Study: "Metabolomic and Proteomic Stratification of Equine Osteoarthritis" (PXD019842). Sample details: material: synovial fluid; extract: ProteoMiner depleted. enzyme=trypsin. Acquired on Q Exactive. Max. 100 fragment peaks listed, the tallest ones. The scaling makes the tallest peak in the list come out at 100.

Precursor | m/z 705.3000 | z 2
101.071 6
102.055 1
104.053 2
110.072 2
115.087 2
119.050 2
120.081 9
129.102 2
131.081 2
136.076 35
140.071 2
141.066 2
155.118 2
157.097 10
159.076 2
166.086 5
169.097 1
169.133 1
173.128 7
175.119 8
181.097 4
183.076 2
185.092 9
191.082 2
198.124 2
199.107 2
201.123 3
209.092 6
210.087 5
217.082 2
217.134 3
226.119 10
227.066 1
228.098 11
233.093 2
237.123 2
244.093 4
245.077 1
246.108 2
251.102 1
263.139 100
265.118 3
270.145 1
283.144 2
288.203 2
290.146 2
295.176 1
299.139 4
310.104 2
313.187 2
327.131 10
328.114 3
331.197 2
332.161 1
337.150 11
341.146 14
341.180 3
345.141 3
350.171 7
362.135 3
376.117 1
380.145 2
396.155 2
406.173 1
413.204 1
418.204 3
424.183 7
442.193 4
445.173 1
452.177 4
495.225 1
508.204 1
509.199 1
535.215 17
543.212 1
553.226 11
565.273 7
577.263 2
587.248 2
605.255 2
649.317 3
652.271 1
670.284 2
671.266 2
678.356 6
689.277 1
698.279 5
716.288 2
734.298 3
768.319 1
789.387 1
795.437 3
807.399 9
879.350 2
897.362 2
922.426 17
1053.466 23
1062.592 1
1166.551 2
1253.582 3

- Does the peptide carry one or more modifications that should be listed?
  No, none to report.

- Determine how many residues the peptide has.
  Residue count: 11.

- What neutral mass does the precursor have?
  1408.585 Da, calculated as (m/z − 1.00728) × 2.

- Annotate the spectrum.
  immonium Q 101.07; a_1 102.06; immonium F 120.08; immonium Y 136.08; y_1 166.09; a_2 199.11; b_2-H2O 209.09; y_2 263.14; internal QDT-H2O 327.13; y_3-H2O 332.16; b_3-H2O 337.15; internal PQD 341.15; internal QDT 345.14; y_3 350.17; internal DTY-H2O 362.14; internal DTY 380.15; internal PQDT 442.19; b_4-H2O 452.18; y_4-H2O 495.23; internal QDTY 508.20; internal DTYY 543.21; b_5-H2O 553.23; internal PQDTY 605.26; b_6-H2O 716.29; b_6 734.30; internal PQDTYY 768.32; b_7-H2O 879.35; b_7 897.36

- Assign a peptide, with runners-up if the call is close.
  EPQDTYYYSPF - 99%

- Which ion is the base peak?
  At m/z 263.139: y_2, corresponding to the last 2 residues (PF), charge 1+.